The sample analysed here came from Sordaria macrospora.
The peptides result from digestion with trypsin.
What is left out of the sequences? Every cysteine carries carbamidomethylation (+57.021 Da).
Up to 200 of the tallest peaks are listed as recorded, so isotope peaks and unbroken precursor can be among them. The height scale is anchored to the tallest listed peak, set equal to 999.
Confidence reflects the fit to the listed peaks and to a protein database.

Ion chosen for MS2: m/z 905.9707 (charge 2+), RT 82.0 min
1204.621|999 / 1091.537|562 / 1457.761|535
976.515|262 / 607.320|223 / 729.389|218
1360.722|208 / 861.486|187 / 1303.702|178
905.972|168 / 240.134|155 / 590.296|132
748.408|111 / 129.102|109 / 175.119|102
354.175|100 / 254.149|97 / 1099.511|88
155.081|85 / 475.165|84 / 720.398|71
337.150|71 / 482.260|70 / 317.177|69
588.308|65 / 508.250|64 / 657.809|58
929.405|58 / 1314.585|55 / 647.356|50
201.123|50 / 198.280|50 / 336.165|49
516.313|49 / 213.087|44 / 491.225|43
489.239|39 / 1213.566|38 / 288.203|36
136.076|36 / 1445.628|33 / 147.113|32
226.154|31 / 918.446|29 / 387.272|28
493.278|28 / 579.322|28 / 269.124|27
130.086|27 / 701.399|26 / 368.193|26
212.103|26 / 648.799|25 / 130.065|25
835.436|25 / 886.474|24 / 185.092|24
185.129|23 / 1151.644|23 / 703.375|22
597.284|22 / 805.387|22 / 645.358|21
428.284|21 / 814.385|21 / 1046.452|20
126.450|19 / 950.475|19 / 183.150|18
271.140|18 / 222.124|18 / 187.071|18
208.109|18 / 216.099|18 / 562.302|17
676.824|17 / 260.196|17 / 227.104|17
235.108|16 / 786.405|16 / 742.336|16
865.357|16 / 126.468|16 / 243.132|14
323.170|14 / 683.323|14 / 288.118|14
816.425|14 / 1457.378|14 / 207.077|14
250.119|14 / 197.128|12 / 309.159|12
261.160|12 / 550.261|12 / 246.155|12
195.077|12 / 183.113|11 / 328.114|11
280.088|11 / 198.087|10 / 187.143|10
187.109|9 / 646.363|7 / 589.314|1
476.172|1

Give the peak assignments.
175.119 [y1 +R], 288.203 [y2 +L], 387.272 [y3 +V], 516.313 [y4 +E], 647.356 [y5 +M], 748.408 [y6 +T], 861.486 [y7 +L], 976.515 [y8 +D], 1091.537 [y9 +D], 1204.621 [y10 +L], 1303.702 [y11 +V], 1360.722 [y12 +G], 1457.761 [y13 +P], 729.389 [y13++], 786.405 [y14++ +N], 240.134 [b2 +[Gln->pyro-Glu]-QK], 354.175 [b3 +N], 508.250 [b5 +PG], 607.320 [b6 +V], 720.398 [b7 +L], 835.436 [b8 +D], 222.124 [b2-H2O], 336.165 [b3-H2O], 337.150 [b3-NH3], 491.225 [b5-NH3], 590.296 [b6-NH3], 703.375 [b7-NH3], 579.322 [a6], 905.972 [parent++], 155.081 [int. PG], 212.103 [int. NP], 254.149 [int. PGV], 269.124 [int. NPG], 368.193 [int. NPGV], 482.260 [int. PGVLD], 597.284 [int. PGVLDD]

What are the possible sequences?
[Gln->pyro-Glu]-QKNPGVLDDLTMEVLR
P(correct): 0.99
Another precursor seems to contribute: TGELNSFQDALFDNEM[Oxidation]NALVNEAR, charge 3, m/z 905.41; its peaks: 246.155 [y2], 288.118 [b3], 489.239 [y4], 588.308 [y5], 886.474 [y8]